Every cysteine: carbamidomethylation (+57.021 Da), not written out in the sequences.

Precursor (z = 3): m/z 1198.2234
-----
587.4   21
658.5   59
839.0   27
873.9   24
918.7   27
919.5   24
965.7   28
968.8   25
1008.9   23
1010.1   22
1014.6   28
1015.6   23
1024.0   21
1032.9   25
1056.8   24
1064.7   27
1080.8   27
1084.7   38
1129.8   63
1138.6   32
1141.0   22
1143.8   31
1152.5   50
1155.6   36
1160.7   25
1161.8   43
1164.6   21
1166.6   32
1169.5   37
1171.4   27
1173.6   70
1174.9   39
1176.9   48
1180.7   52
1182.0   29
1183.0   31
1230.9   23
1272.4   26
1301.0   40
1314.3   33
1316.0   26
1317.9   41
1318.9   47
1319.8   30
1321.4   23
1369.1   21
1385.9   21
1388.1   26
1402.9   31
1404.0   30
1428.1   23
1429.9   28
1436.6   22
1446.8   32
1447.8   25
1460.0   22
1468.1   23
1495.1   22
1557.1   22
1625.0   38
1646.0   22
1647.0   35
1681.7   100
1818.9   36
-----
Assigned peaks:
y(5): 587.4
y(6): 658.5
y(9): 1014.6
y(10): 1129.8
y(11): 1230.9
y(12): 1317.9
y(13): 1446.8
b(10): 1161.8
b(12): 1402.9
b(14): 1646.0
b(20)(2+): 1138.6
b(29)(2+): 1625.0
b(30)(2+): 1681.7
y(13)-17: 1429.9
y(18)-18(2+): 965.7
y(28)-18(2+): 1557.1
b(12)-17: 1385.9
b(18)-18(2+): 1008.9
b(27)-18(2+): 1495.1
b(12) M+1: 1404.0
y(13) M+1: 1447.8
Candidates, best first:
  M[Oxidation]SDLLQ[Deamidated]DVNQQLDQTAN[Deamidated]TLESTDQDIANQIRG - 20%
  M[Oxidation]SDLLQDVNQ[Deamidated]QLDQTAN[Deamidated]TLESTDQDIANQIRG - 15%
  M[Oxidation]SDLLQDVNQQ[Deamidated]LDQTAN[Deamidated]TLESTDQDIANQIRG - 15%
  M[Oxidation]SDLLQDVN[Deamidated]QQLDQTAN[Deamidated]TLESTDQDIANQIRG - 15%
  something unlisted - 35%
Too few site-determining ions to place the modification firmly.
Precursor neutral mass: 3591.648 Da

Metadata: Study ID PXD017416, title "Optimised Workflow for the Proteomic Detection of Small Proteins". Species: Bacillus subtilis subsp. subtilis str. 168. The sample: strain: 168 trp+; material: cells (intracellular proteins); extract: Lys-C digest; method: LTQ Orbitrap Elite, CID. Fragmented by CID. Fragment masses are of low resolution, good to about 0.5 m/z.